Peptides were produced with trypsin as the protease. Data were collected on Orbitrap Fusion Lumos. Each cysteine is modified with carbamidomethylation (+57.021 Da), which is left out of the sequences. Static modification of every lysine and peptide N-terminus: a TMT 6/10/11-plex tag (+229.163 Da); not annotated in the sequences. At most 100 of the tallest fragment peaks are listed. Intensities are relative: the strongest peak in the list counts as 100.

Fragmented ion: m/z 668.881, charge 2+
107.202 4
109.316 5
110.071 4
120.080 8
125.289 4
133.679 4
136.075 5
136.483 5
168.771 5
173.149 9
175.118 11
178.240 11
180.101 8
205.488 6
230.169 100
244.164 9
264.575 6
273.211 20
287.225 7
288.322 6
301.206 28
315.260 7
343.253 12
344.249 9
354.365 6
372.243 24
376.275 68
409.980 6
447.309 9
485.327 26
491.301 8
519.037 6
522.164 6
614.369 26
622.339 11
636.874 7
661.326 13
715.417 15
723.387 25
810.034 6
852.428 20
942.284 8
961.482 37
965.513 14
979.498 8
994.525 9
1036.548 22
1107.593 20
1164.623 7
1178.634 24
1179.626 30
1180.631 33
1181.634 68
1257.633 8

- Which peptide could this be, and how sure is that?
  AALETMDK
Confidence: 0.99

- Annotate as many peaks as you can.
  whole tag (230.169), y1 (376.275), b7 (961.482), b1 (301.206), b3 (485.327), b4 (614.369), y4 (723.387), b2 (372.243), y7 (1036.548), a1 (273.211), y5 (852.428), b5 (715.417), y6 (965.513), y3 (622.339), a2 (344.249), y2 (491.301)

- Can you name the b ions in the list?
  b1, b2, b3, b4, b5 and b7.

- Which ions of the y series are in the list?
  y1, y2, y3, y4, y5, y6 and y7.